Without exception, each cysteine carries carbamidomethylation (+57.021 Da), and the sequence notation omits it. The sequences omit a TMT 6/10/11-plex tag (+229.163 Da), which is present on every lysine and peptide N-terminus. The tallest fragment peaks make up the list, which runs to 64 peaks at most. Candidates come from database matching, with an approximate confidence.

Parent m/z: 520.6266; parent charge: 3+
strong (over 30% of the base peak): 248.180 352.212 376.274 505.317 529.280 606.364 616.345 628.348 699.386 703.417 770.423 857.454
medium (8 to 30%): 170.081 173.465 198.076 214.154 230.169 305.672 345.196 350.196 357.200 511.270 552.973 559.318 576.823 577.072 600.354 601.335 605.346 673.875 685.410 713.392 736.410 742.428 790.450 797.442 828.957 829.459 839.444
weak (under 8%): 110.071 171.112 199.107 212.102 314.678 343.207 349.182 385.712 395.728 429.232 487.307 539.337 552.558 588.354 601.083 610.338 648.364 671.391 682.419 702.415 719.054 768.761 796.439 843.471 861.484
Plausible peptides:
* DPSVAASPTEK | firm, 99%
Elemental formula: C62[13C]8H116N14[15N]2O23
Monoisotopic mass: 1558.8608 Da
Error: -1.8 ppm
Bonds covered: 9 of 10
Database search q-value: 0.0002
Taxon: Chaetomium thermophilum
Order taken from the database: P2-S3
Peak identities:
- 171.11: int. VA
- 199.11: int. PT
- 230.17: cleaved tag
- 343.21: y4-H2O^2+
- 345.20: b1
- 352.21: y4^2+
- 376.27: y1
- 395.73: y5^2+
- 487.31: y2-H2O
- 505.32: y2
- 511.27: b3-H2O
- 529.28: b3
- 588.35: y3-H2O
- 600.35: a4
- 606.36: y3
- 610.34: b4-H2O
- 628.35: b4
- 671.39: a5
- 685.41: y4-H2O
- 699.39: b5
- 703.42: y4
- 742.43: a6
- 770.42: b6
- 790.45: y5
- 829.46: a7
- 839.44: b7-H2O
- 843.47: y6-H2O
- 857.45: b7
- 861.48: y6

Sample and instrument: Sample source (organism): Thermochaetoides thermophila. The sample: strain: CGMCC 3.17990; material: mycelium; medium: CCM medium; time: 3 days growth; temperature: 30, 50 and 55 °C mixed in one TMT set; fraction: 9. Digestion protease: trypsin. Spectra were recorded on Q Exactive Plus using HCD fragmentation.